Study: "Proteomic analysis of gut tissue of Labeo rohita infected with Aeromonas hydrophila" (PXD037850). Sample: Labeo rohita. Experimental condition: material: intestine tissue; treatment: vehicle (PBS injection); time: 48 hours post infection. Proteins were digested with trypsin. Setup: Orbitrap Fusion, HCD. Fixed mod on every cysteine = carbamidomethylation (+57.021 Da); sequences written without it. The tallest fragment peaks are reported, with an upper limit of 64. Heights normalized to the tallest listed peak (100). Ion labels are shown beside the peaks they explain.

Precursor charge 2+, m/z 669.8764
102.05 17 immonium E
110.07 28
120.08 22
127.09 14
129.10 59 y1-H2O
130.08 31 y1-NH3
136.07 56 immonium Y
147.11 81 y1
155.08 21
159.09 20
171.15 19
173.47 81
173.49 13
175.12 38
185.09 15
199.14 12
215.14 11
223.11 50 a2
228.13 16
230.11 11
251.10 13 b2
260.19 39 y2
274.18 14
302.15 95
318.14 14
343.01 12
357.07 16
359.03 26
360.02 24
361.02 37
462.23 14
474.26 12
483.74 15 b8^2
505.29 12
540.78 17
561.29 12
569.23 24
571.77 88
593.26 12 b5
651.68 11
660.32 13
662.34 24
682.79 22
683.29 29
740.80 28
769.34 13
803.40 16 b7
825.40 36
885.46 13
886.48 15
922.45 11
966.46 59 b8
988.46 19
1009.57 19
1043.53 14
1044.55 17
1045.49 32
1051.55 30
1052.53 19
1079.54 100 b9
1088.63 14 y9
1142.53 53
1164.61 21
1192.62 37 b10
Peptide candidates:
* SYEGRPLYLLK, probability 0.95
Modified residues: none
Calculated monoisotopic mass: 1337.7343 Da
Matched intensity: 34%
Bonds covered: 6 of 10
Source protein: Carboxypeptidase A1 (ROHU_007428, A0A498NWE3)
Position in protein: 150-160
Taxon: Labeo rohita
Order not fixed by the main ion series: S1-Y2, E3-R5, P6-L7
Probable second peptide in the scan: VVPGYYTVATDR (2+), giving 175.12 is y1 | 199.14 is b2 | 462.23 is y4 | 561.29 is y5 | 662.34 is y6 | 825.40 is y7 | 1045.49 is y9 | 1142.53 is y10